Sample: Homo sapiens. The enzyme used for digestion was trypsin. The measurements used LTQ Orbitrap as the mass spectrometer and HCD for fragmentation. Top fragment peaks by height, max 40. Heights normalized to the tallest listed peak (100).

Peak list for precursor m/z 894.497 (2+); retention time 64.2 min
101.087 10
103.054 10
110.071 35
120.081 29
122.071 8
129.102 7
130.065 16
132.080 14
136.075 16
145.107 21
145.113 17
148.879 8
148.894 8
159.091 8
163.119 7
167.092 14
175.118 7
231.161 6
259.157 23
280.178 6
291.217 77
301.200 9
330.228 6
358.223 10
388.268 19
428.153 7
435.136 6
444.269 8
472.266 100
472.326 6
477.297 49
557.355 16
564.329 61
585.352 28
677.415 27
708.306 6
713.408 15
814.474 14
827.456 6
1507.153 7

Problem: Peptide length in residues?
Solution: Length: 12 residues.

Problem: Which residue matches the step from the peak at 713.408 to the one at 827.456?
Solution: Gap of 114.048 observed, consistent with residue mass 114.043 for asparagine (N).

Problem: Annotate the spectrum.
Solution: 291.217 is y(1) +K[iTRAQ4plex]; 477.297 is y(2) +W; 564.329 is y(3) +S; 677.415 is y(4) +I; 814.474 is y(5) +H; 259.157 is b(1) +[iTRAQ4plex]-N; 358.223 is b(2) +V; 472.266 is b(3) +N; 585.352 is b(4) +I; 713.408 is b(5) +Q; 827.456 is b(6) +N; 231.161 is a(1); 330.228 is a(2); 444.269 is a(3); 557.355 is a(4); 110.071 is imm. H; 120.081 is imm. F; 159.091 is imm. W

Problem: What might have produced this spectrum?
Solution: [iTRAQ4plex]-NVNIQNFHISWK[iTRAQ4plex] (high, 99%)

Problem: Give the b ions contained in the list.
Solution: b1, b2, b3, b4, b5 and b6.

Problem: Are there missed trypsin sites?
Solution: No missed cleavages.